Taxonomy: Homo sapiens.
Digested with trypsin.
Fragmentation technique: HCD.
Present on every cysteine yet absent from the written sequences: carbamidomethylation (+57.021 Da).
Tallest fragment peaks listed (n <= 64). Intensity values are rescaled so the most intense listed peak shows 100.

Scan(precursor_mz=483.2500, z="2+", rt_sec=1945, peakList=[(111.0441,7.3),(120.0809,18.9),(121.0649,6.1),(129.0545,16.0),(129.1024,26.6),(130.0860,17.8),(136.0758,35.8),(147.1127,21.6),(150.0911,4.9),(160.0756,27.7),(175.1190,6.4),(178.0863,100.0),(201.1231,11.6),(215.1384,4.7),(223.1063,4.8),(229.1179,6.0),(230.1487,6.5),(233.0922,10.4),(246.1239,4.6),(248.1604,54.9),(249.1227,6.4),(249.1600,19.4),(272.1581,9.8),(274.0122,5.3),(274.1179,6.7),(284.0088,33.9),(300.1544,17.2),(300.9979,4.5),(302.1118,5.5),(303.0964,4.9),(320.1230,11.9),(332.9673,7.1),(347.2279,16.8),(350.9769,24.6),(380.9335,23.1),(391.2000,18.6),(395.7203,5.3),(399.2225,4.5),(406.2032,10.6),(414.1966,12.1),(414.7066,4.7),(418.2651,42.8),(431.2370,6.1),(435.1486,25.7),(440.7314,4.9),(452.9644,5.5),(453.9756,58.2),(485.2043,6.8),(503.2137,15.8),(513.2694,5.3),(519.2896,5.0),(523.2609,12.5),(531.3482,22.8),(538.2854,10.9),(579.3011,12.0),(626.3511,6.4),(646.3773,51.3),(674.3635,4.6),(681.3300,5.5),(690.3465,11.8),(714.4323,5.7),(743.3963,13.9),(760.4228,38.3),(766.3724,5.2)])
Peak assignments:
147.1127: y1 +K
248.1604: y2 +T
347.2279: y3 +V
418.2651: y4 +A
531.3482: y5 +I
646.3773: y6 +D
760.4228: y7 +N
320.1230: b2 +(ac)-YN
435.1486: b3 +D
129.1024: y1-H2O
130.0860: y1-NH3
230.1487: y2-H2O
201.1231: y4-NH3^2
743.3963: y7-NH3
302.1118: b2-H2O
303.0964: b2-NH3
178.0863: a1
229.1179: internal DI
272.1581: internal AVT
300.1544: internal DIA
399.2225: internal DIAV
414.1966: internal NDIA
136.0758: immonium Y
Leading candidate: (ac)-YNDIAVTK
Confidence: 0.99
Mods: acetylation on the N-terminus; Calculated mass: 964.4866 Da; Precursor mass error: -1.2 ppm; Intensity explained: 55%; Precursor neutral mass: 964.485 Da; Stretches of unproven order: none